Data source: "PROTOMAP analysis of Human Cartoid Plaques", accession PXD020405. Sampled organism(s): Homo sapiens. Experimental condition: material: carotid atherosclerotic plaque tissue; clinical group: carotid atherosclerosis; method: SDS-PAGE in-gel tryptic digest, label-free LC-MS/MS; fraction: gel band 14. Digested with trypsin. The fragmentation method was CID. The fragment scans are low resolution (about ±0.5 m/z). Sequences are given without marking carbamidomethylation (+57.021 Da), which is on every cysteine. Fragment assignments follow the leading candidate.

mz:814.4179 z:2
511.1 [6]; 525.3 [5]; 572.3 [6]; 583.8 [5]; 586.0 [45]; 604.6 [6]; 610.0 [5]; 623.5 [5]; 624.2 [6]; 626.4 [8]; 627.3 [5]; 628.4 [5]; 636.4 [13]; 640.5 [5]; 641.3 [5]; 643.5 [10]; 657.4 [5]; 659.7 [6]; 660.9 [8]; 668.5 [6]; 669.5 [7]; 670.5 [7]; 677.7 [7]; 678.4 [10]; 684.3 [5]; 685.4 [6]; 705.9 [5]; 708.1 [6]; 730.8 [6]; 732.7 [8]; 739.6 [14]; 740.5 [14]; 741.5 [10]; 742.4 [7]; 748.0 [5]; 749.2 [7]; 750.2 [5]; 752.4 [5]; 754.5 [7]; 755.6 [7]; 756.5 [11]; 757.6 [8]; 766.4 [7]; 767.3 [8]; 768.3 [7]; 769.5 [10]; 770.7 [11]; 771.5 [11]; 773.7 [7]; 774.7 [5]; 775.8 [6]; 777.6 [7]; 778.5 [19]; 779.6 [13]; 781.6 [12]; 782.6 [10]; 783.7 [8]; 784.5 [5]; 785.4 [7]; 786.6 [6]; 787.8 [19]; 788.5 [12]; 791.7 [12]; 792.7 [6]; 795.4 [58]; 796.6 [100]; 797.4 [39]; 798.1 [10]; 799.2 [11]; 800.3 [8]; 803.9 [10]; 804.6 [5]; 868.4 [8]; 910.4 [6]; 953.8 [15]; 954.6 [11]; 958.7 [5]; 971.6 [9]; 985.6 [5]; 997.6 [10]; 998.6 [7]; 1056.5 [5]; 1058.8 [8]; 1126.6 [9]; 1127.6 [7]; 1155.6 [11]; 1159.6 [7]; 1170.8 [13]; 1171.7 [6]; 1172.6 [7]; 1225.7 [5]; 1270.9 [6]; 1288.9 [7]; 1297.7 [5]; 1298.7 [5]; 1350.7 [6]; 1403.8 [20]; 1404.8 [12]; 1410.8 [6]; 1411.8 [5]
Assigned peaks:
572.3	y5
643.5	y6
756.5	y7
971.6	y9
1058.8	y10
1288.9	y12
1403.8	y13
657.4	b6
985.6	b9
1056.5	b10
1297.7	b12
1410.8	b13
626.4	y6-NH3
739.6	y7-NH3
1298.7	b12 isotope
1404.8	y13 isotope
1411.8	b13 isotope
Hits:
#1 SHDT(+27.99)TSNTLAQLLAK - tentative, 45%
#2 SHDTTS(+27.99)NTLAQLLAK - speculative, 15%
#3 (+27.99)-SHDTTSNTLAQLLAK - speculative, 15%
#4 SHDTT(+27.99)SNTLAQLLAK - speculative, 10%
These differ only in where the modification sits.
Protein: Caveolae-associated protein 3 (CAVIN3, Q969G5); Neutral mass: 1626.821 Da